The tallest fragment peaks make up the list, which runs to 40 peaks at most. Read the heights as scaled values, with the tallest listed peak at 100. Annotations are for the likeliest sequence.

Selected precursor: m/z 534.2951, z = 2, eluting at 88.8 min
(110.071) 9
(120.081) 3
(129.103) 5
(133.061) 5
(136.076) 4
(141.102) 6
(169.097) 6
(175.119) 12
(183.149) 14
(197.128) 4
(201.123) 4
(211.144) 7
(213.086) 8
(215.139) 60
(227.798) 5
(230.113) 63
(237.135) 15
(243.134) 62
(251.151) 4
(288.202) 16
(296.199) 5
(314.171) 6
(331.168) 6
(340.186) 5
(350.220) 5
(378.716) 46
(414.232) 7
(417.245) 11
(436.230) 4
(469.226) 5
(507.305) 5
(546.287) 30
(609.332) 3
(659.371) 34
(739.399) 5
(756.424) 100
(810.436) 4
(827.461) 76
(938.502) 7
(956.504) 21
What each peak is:
175.119	y1 +R
288.202	y2 +I
659.371	y5 +HHP
215.139	b2 +TL
197.128	b2-H2O
110.071	immonium H
Putative peptide: TLGHHHPIR
Chance of being right: 98%
Monoisotopic mass: 1066.5784 Da
Precursor error: -2.6 ppm
Explained intensity: 19%
Backbone bonds with an ion: 4 of 8
Species: Mus musculus
Precursor neutral mass: 1066.576 Da

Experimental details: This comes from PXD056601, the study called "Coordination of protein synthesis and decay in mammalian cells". organism=Mus musculus. The peptides come from proteins digested with trypsin. Measured on Orbitrap Exploris 480 (HCD).